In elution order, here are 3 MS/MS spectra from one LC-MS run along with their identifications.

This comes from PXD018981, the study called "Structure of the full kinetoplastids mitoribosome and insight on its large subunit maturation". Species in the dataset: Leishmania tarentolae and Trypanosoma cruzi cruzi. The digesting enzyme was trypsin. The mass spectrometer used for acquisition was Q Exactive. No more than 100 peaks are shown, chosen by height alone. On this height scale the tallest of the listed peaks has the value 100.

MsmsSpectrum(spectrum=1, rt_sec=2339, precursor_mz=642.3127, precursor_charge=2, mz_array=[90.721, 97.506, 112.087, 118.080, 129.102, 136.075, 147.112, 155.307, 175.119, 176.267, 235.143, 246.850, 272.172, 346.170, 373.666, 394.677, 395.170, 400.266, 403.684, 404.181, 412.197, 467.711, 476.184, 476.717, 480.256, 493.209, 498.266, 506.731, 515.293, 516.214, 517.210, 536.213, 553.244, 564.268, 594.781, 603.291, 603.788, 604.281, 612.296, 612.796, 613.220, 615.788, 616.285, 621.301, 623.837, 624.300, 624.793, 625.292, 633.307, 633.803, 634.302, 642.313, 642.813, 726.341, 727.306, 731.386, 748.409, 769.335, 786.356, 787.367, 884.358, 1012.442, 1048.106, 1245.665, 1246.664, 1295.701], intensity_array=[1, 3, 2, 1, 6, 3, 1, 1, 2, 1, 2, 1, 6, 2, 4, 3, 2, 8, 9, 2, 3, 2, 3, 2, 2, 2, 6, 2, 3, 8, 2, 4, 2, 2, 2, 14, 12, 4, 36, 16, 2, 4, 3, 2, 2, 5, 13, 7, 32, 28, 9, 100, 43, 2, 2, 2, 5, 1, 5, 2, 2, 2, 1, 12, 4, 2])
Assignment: FALENRDKPR plus a calcium ion in place of two protons (+37.947 Da), site not determined, probability 0.90
Fragment assignments:
642.313  prec 2+
642.813  prec 2+ 13C
633.307  prec-H2O 2+
400.266  y3
272.172  y2
498.266  y4-NH3
515.293  y4
884.358  b7
112.087  immonium R-NH3
1012.442  b8
175.119  y1
476.717  y7 2+
467.711  y7-H2O 2+
506.731  b8 2+
769.335  b6

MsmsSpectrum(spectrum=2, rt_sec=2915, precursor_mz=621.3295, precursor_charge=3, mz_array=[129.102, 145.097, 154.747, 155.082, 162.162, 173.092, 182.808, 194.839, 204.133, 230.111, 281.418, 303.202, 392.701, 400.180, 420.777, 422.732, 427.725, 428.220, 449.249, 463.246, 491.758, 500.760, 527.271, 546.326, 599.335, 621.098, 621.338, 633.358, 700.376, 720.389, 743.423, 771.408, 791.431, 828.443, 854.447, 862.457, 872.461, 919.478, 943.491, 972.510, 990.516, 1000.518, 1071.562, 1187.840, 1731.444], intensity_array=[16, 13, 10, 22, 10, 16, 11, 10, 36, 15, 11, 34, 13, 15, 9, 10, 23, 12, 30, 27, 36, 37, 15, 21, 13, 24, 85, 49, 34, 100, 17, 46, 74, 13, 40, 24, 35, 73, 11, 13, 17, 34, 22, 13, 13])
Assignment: GATRVNTATAGAASSGSVVGK, probability 0.99
Modifications: none; Theoretical neutral mass: 1860.9654 Da; Cleavages seen: 13 of 20
Fragment assignments:
720.389  y8
791.431  y9
919.478  y11
633.358  y7
771.408  b8
854.447  b9-H2O
500.760  b11 2+
491.758  b11-H2O 2+
204.133  y2
872.461  b9
700.376  b7
303.202  y3
1000.518  b11
463.246  b10-H2O 2+
862.457  y10
427.725  b9-H2O 2+
1071.562  b12
155.082  int(AT-H2O)
546.326  y6
990.516  y12
173.092  int(AT)
129.102  y1-H2O
527.271  b12-H2O 2+
230.111  b3
599.335  b6
972.510  y12-H2O
145.097  int(AT-CO)
428.220  b9-NH3 2+
943.491  b10
422.732  y10-H2O 2+

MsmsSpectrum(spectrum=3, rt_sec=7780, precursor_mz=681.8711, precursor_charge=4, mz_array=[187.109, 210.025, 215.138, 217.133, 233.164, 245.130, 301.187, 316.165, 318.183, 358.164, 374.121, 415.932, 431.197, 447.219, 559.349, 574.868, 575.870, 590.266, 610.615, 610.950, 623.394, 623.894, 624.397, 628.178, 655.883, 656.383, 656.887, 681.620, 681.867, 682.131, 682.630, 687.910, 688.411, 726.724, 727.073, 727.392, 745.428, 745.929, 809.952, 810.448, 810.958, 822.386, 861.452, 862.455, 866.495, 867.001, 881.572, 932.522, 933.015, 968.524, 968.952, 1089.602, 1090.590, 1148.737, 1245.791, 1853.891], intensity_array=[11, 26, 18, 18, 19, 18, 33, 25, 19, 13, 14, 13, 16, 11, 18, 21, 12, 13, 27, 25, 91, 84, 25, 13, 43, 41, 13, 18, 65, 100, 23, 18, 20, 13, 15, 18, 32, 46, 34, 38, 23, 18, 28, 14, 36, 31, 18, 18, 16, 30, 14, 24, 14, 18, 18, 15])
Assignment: VAFIDPFAMLEDEPPAVKRPAKPGK at M+1, probability 0.90
Modifications: none; Theoretical neutral mass: 2722.4516 Da; Cleavages seen: 11 of 24
Fragment assignments:
623.394  y12 2+
623.894  y12 2+ 13C
681.867  prec 4+ 13C
745.929  y14 2+ 13C
810.448  y15 2+ 13C
866.495  y16 2+
809.952  y15 2+
301.187  y3
745.428  y14 2+
867.001  y16 2+ 13C
861.452  b8
624.397  y12 2+ 13C2
316.165  int(PFA)
1089.602  y20 2+
574.868  y11 2+
688.411  y13 2+ 13C
318.183  b3
681.620  prec 4+
881.572  y8
245.130  int(PF)
687.910  y13 2+
1245.791  y12
217.133  int(PF-CO)
1148.737  y11
431.197  int(DPFA)
374.121  int(EDE)
862.455  b8 13C
358.164  int(LED)
726.724  y20 3+
415.932  y12 3+
187.109  y2-NH3